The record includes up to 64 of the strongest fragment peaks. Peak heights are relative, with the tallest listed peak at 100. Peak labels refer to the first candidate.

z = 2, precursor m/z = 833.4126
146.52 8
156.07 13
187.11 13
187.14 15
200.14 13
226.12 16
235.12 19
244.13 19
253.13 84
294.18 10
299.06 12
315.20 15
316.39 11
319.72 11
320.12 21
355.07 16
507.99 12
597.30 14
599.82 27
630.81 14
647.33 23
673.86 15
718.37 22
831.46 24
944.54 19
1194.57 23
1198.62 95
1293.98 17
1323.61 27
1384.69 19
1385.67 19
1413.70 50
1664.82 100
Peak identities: y6 (647.33); y7 +A (718.37); y8 +I (831.46); y9 +I (944.54); y11 +CM[+15.9949] (1194.57); y12 +E (1323.61); b2 +VS (187.11); b3 +G (244.13); b3-H2O (226.12)
Likeliest peptide: VSGVECM[+15.9949]IIANDATVK
Confidence: high, 99%
Also possible: none
PTMs: oxidation on M7
Elemental formula: C69H120N18O25S2
Mass error: -0.4 ppm
Intensity explained: 23%
Backbone bonds with an ion: 8 of 15
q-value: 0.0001
Observed mass: 1664.811 Da

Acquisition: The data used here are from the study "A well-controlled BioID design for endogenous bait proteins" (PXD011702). The biological material was derived from Homo sapiens. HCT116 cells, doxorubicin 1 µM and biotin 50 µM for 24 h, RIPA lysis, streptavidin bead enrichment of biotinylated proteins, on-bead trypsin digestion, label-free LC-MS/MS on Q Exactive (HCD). Conditions of this sample: strain: HCT116; material: cells; treatment: doxorubicin and biotin; dose: doxorubicin 1 µM; biotin 50 µM; time: 24 h; medium: McCoy's 5A with dialyzed FBS; extract: streptavidin enrichment of biotinylated proteins. The proteins were cleaved with trypsin. MS/MS acquired on Q Exactive. Fragments with a clear isotope pattern were recalculated as singly charged ions.